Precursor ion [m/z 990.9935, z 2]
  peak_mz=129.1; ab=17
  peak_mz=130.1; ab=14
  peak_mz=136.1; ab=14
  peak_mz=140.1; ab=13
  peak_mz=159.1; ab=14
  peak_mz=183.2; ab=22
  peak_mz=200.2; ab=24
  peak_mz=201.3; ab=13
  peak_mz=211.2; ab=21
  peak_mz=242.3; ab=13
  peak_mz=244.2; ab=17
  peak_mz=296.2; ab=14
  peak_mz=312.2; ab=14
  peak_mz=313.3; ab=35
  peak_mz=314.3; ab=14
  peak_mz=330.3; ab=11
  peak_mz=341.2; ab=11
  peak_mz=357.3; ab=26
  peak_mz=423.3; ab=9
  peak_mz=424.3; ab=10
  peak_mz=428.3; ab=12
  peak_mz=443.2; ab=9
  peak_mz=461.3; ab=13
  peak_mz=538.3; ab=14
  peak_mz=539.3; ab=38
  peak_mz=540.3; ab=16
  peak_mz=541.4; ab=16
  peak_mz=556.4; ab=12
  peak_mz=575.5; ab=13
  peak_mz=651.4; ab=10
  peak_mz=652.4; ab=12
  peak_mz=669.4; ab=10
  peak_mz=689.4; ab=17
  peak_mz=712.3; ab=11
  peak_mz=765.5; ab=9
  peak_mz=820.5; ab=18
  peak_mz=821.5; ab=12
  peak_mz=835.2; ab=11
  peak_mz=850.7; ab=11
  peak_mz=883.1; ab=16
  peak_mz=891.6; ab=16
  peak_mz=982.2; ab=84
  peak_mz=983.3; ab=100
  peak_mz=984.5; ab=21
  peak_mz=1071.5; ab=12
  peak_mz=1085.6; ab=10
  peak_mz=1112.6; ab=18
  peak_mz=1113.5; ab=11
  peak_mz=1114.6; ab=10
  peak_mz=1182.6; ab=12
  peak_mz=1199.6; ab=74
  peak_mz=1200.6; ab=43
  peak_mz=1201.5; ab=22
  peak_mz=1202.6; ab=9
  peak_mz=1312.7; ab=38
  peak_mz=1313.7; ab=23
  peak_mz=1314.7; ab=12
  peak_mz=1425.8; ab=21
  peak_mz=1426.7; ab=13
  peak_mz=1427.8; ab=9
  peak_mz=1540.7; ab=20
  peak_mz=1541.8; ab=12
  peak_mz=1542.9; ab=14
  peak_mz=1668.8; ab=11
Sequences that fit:
- QALQDLLSEYMNNTGRK (near certain, 99%)
Modified residues: none
Theoretical neutral mass: 1979.9735 Da
Explained intensity: 59%
Bonds covered: 11 of 16
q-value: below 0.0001
Stretches of unproven order: Q1-A2, E9-Y10, T14-K17
Peak labels:
ion	m/z
y4	461.3
y5	575.5
y6	689.4
y7	820.5
y9	1112.6
y10	1199.6
y11	1312.7
y12	1425.8
y13	1540.7
y14	1668.8
y14^2+	835.2
y15^2+	891.6
b2	200.2
b3	313.3
b5	556.4
b6	669.4
y1-18	129.1
b2-17	183.2
b3-17	296.2
b4-18	423.3
b4-17	424.3
b5-18	538.3
b5-17	539.3
b6-18	651.4
b6-17	652.4
b7-17	765.5
parent-18^2+	982.2
Y immonium	136.1
b5-17 M+1	540.3
y9 M+1	1113.5
y10 M+1	1200.6
y11 M+1	1313.7
y12 M+1	1426.7
y13 M+1	1541.8

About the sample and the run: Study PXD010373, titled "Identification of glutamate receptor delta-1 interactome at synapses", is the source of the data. Sample source (organism): Mus musculus. Recorded for this sample: strain: Swiss; material: brain synaptic membrane fraction; time: postnatal day 15; extract: immunoprecipitation, on-bead tryptic digest. The proteins underwent trypsin digestion. The mass spectrometer used was Orbitrap Fusion Lumos, with HCD as the fragmentation method. MS2 resolution: low (0.5 m/z tolerance).